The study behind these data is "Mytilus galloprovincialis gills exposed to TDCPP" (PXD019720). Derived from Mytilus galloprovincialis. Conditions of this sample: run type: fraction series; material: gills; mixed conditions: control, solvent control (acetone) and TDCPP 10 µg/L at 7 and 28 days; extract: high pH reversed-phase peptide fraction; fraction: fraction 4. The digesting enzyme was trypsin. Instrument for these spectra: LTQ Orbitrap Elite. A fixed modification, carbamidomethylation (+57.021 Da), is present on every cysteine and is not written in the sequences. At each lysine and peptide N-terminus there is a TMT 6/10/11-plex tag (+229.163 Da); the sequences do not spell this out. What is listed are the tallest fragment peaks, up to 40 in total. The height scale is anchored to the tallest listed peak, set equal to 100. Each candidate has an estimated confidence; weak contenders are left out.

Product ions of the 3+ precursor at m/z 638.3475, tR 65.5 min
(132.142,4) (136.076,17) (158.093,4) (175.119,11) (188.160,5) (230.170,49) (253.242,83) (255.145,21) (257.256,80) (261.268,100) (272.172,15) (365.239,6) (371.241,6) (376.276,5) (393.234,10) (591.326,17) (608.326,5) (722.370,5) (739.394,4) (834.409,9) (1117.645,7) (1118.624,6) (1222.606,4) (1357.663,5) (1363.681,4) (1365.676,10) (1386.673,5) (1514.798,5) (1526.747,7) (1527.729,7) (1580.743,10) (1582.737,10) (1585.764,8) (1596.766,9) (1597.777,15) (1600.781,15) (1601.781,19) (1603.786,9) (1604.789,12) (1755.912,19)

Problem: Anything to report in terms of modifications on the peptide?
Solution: No, there is none to report.

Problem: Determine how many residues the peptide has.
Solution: The peptide has 12 residues.

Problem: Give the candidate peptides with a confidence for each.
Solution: YTNNKNEGYVPR
Est. probability: 99%
Other candidates: none close

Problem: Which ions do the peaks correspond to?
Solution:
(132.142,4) [?] (136.076,17) [Y immonium] (158.093,4) [y1-NH3+] (175.119,11) [y1+] (188.160,5) [?] (230.170,49) [tag ion] (253.242,83) [?] (255.145,21) [y2-NH3+] (257.256,80) [?] (261.268,100) [?] (272.172,15) [y2+] (365.239,6) [a1+] (371.241,6) [y3+] (376.276,5) [?] (393.234,10) [b1+] (591.326,17) [y5+] (608.326,5) [b3+] (722.370,5) [b4+] (739.394,4) [?] (834.409,9) [y7+] (1117.645,7) [?] (1118.624,6) [?] (1222.606,4) [?] (1357.663,5) [?] (1363.681,4) [?] (1365.676,10) [?] (1386.673,5) [?] (1514.798,5) [?] (1526.747,7) [?] (1527.729,7) [?] (1580.743,10) [?] (1582.737,10) [?] (1585.764,8) [?] (1596.766,9) [?] (1597.777,15) [?] (1600.781,15) [?] (1601.781,19) [?] (1603.786,9) [?] (1604.789,12) [?] (1755.912,19) [?]

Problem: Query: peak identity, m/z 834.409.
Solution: The annotation at m/z 834.409 is y7+, which stands for the last 7 residues (NEGYVPR), charge 1+.

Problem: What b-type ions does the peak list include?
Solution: b1, b3 and b4.